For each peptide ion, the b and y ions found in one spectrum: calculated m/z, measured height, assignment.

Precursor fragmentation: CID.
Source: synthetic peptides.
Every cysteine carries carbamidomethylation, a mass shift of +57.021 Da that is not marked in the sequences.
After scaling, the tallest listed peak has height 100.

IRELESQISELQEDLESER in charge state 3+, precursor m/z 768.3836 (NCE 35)
270.192 6 b2
304.162 12 y2
317.164 5 y5^2
321.184 1 b5^2
364.701 3 b6^2
391.194 38 y3
399.235 11 b3
428.730 15 b7^2
439.199 17 y7^2
485.272 24 b8^2
503.228 24 y8^2
512.319 11 b4
520.236 44 y4
559.770 13 y9^2
593.309 35 b10^2
624.291 9 y10^2
633.320 25 y5
641.362 39 b5
649.851 31 b11^2
667.807 39 y11^2
713.880 41 b12^2
724.349 100 y12^2
728.394 37 b6
748.347 82 y6
778.402 13 b13^2
788.378 10 y13^2
831.894 71 y14^2
835.915 59 b14^2
856.452 26 b7
877.390 58 y7
892.457 40 b15^2
896.416 5 y15^2
952.958 29 y16^2
969.536 30 b8
1000.495 22 b17^2
1005.448 73 y8
1017.479 22 y17^2
1065.016 46 b18^2
1095.530 8 y18^2
1118.532 18 y9
1185.611 21 b10
1247.575 3 y10
1298.695 14 b11
1334.607 15 y11
1447.691 2 y12
1555.796 2 b13

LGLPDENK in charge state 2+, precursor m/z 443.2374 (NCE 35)
147.113 1 y1
171.113 4 b2
261.156 2 y2
284.197 21 b3
301.643 4 y5^2
358.185 20 y6^2
381.250 1 b4
386.695 1 y7^2
390.198 2 y3
496.277 2 b5
505.225 1 y4
602.278 100 y5
625.319 2 b6
715.362 8 y6
739.362 1 b7
772.384 7 y7

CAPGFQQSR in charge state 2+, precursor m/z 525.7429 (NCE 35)
175.119 1 y1
232.075 13 b2
262.151 1 y2
329.128 1 b3
333.172 1 y5^2
361.683 1 y6^2
386.149 1 b4
390.210 2 y3
410.209 100 y7^2
445.728 1 y8^2
518.268 5 y4
533.218 1 b5
661.276 1 b6
665.337 2 y5
722.358 3 y6
789.335 1 b7
819.411 55 y7
876.367 1 b8
890.448 1 y8

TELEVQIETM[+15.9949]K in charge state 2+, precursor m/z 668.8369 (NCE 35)
231.098 25 b2
294.148 8 y2
319.165 3 y5^2
344.182 18 b3
383.194 2 y6^2
395.196 57 y3
432.728 7 y7^2
473.224 33 b4
497.250 3 y8^2
524.238 69 y4
553.792 100 y9^2
572.293 42 b5
618.313 7 y10^2
637.323 62 y5
700.351 21 b6
765.381 93 y6
813.435 40 b7
864.450 78 y7
942.478 41 b8
993.492 50 y8
1043.526 7 b9
1106.576 59 y9
1190.561 7 b10
1235.619 1 y10

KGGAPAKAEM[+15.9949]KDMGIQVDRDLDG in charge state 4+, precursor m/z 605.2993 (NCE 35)
186.124 1 b2
191.066 7 y2
204.127 1 b7^3
206.121 1 b5^2
243.145 1 b3
288.143 1 y5^2
304.150 2 y3
305.687 1 b7^2
314.182 5 b4
341.206 3 b8^2
345.656 1 y6^2
362.531 1 b11^3
395.190 8 y7^2
400.873 3 b12^3
405.727 6 b9^2
411.235 2 b5
419.177 2 y4
444.553 3 b13^3
459.220 14 y8^2
463.560 3 b14^3
479.245 7 b10^2
482.272 17 b6
487.905 3 y13^3
501.255 18 b15^3
543.292 8 b11^2
543.941 43 b16^3
544.273 43 y10^2
575.278 17 y5
579.931 13 y15^3
600.806 1 b12^2
609.793 4 y11^2
610.367 10 b7
615.306 18 b18^3
646.308 4 y17^3
666.326 11 b13^2
667.306 14 y12^2
667.340 14 b19^3
681.404 4 b8
690.305 66 y6
694.837 12 b14^2
702.338 14 y19^3
705.682 27 b20^3
726.017 4 y20^3
731.354 3 y13^2
743.377 100 b21^3
751.379 98 b15^2
764.032 72 y22^3
781.719 29 b22^3
789.374 100 y7
804.871 9 y14^2
810.447 4 b9
815.408 20 b16^2
864.942 2 b17^2
869.393 7 y15^2
904.911 14 y16^2
917.432 45 y8
922.456 1 b18^2
957.482 4 b10
968.959 1 y17^2
1000.506 1 b19^2
1004.477 1 y18^2
1030.516 2 y9
1053.004 1 y19^2
1085.577 1 b11
1087.538 2 y10
1088.522 1 y20^2
1114.562 1 b21^2
1145.544 1 y22^2
1200.604 1 b12
1218.578 1 y11
1331.645 1 b13
1333.605 1 y12
1388.666 1 b14
1501.750 1 b15

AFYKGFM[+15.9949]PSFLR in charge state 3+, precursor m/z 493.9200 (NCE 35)
175.119 1 y1
218.139 1 y3^2
219.113 26 b2
255.639 1 b4^2
284.150 1 b5^2
288.203 1 y2
310.182 24 y5^2
357.684 1 b6^2
382.176 3 b3
383.699 5 y6^2
431.202 66 b7^2
435.271 8 y3
485.744 3 y8^2
510.271 1 b4
522.303 3 y4
523.244 7 b9^2
549.792 7 y9^2
567.293 1 b5
596.778 1 b10^2
619.356 89 y5
631.324 100 y10^2
653.320 1 b11^2
704.858 9 y11^2
714.361 5 b6
766.392 1 y6
861.396 9 b7
913.460 1 y7
970.482 1 y8
1045.481 1 b9
1192.550 1 b10
1305.634 1 b11

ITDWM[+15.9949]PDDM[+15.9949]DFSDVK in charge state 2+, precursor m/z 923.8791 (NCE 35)
330.166 1 b3
361.208 1 y3
429.189 1 y7^2
448.240 3 y4
516.245 4 b4
544.216 1 y9^2
592.742 1 y10^2
595.309 3 y5
663.281 29 b5
666.260 4 y11^2
710.336 3 y6
759.300 10 y12^2
760.333 2 b6
816.813 7 y13^2
857.371 5 y7
867.337 4 y14^2
875.360 2 b7
972.398 4 y8
990.387 2 b8
1087.425 2 y9
1137.423 1 b9
1184.478 100 y10
1252.450 2 b10
1331.513 13 y11
1399.518 2 b11
1486.550 1 b12
1517.592 1 y12
1601.577 3 b13
1632.619 1 y13
1700.646 2 b14

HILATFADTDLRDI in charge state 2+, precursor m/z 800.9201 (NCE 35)
251.150 17 b2
364.234 9 b3
403.230 10 y3
424.211 4 y7^2
435.229 13 b8^2
435.271 13 b4
516.314 59 y4
533.264 1 y9^2
536.319 11 b5
543.267 1 b10^2
619.307 2 y11^2
631.341 8 y5
675.849 4 y12^2
677.859 24 b12^2
683.388 14 b6
732.389 28 y6
732.391 28 y13^2
735.373 66 b13^2
754.425 20 b7
847.416 14 y7
869.452 22 b8
918.453 32 y8
970.499 5 b9
1065.521 29 y9
1085.526 41 b10
1166.569 37 y10
1198.610 6 b11
1237.606 33 y11
1350.690 100 y12
1354.711 4 b12
1463.774 12 y13

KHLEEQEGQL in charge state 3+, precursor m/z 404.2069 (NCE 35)
132.102 7 y1
260.160 1 y2
266.161 1 b2
317.182 1 y3
319.169 1 b5^2
379.245 1 b3
383.198 69 b6^2
446.225 1 y4
447.719 13 b7^2
476.230 8 b8^2
508.288 1 b4
540.259 100 b9^2
574.283 1 y5
637.330 1 b5
703.326 1 y6
765.389 1 b6
832.368 1 y7
894.432 1 b7
951.453 1 b8

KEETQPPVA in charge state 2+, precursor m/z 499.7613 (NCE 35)
189.123 1 y2
258.145 1 b2
286.176 1 y3
357.177 1 b6^2
383.229 100 y4
387.187 1 b3
405.703 4 b7^2
455.237 50 b8^2
488.235 1 b4
511.287 1 y5
612.335 1 y6
616.294 88 b5
713.346 1 b6
741.378 1 y7
810.399 1 b7
870.420 1 y8
909.468 1 b8